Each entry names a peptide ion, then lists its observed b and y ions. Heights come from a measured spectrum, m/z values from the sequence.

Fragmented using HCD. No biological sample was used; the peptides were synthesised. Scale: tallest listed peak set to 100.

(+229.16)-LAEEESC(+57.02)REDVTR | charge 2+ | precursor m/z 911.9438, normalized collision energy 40
175.119[70.02%][y1] 276.167[11.00%][y2]
343.254[60.99%][b1] 375.235[100.00%][y3]
414.291[36.01%][b2] 490.262[27.00%][y4]
543.334[37.01%][b3] 576.259[7.00%][y9++]
619.305[13.00%][y5] 672.377[34.01%][b4]
724.830[31.01%][b10++] 801.419[29.00%][b5]
824.888[7.00%][b12++] 888.451[12.00%][b6]
1448.652[9.00%][b10]

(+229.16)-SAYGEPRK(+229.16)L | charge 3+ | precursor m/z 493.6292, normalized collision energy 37
317.202[4.00%][b1] 371.760[100.00%][y4++]
388.239[9.00%][b2] 489.360[8.00%][y2]
495.764[2.00%][b7++] 546.324[1.00%][y7++]
551.303[7.00%][b3] 581.843[2.00%][y8++]
608.324[17.00%][b4] 737.367[28.00%][b5]

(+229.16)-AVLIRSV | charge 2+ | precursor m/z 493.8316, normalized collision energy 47
118.086[4.00%][y1] 205.118[10.00%][y2]
301.207[48.00%][b1] 361.219[7.00%][y3]
391.776[6.00%][b5++] 400.276[100.00%][b2]
435.292[2.00%][b6++] 474.303[4.00%][y4]
513.360[87.01%][b3] 587.388[8.00%][y5]
626.444[14.00%][b4] 686.456[5.00%][y6]

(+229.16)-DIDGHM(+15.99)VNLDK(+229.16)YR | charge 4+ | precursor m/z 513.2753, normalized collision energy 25
175.119[4.65%][y1] 345.197[6.98%][b1]
348.224[27.91%][y3++] 384.198[34.89%][b5++]
457.716[27.91%][b6++] 462.279[2.33%][y5++]
474.257[9.30%][y9+++] 493.264[100.00%][y10+++]
507.250[6.98%][b7++] 519.301[20.94%][y6++]
564.271[4.65%][b8++] 568.835[48.83%][y7++]
571.640[4.65%][b11+++] 573.308[65.14%][b3]
625.994[4.65%][b12+++] 630.330[30.22%][b4]
642.353[58.15%][y8++] 678.327[9.30%][b10++]
767.389[2.33%][b5]

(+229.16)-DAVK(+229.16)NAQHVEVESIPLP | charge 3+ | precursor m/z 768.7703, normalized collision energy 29
116.071[48.66%][y1] 229.155[8.11%][y2]
326.207[64.86%][y3] 345.197[10.81%][b1]
593.353[27.02%][b7++] 661.883[48.66%][b8++]
711.417[48.66%][b9++] 754.435[5.40%][y7]
775.938[59.47%][b10++] 825.472[43.24%][b11++]
889.994[81.13%][b12++] 933.510[100.00%][b13++]
980.557[10.81%][y16++] 990.052[35.14%][b14++]
1038.578[5.40%][b15++] 1095.120[8.11%][b16++]
1185.699[8.11%][b7]

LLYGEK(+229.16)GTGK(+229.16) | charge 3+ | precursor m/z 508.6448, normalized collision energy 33
227.175[15.00%][b2] 376.276[3.00%][y1]
433.297[14.00%][y2] 474.816[21.00%][y5++]
534.345[6.00%][y3] 539.337[11.00%][y6++]
567.848[62.01%][y7++] 591.366[15.00%][y4]
649.379[100.00%][y8++] 705.922[9.00%][y9++]

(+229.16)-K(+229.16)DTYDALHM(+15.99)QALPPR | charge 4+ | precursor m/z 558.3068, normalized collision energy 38
175.119[25.00%][y1] 185.116[1.00%][y3++]
272.172[6.00%][y2] 294.218[4.00%][b1++]
351.731[21.00%][b2++] 369.224[37.99%][y3]
402.255[3.00%][b3++] 468.263[17.00%][b8+++]
482.309[20.00%][y4] 483.253[2.00%][y8++]
483.787[5.00%][b4++] 517.274[6.00%][b9+++]
541.300[100.00%][b5++] 553.346[34.01%][y5]
559.961[7.00%][b10+++] 576.819[98.00%][b6++]
583.640[4.00%][b11+++] 633.361[87.01%][b7++]
681.404[28.00%][y6] 701.890[5.00%][b8++]
828.440[3.00%][y7] 1081.593[4.00%][b5]
1152.630[5.00%][b6] 1265.714[3.00%][b7]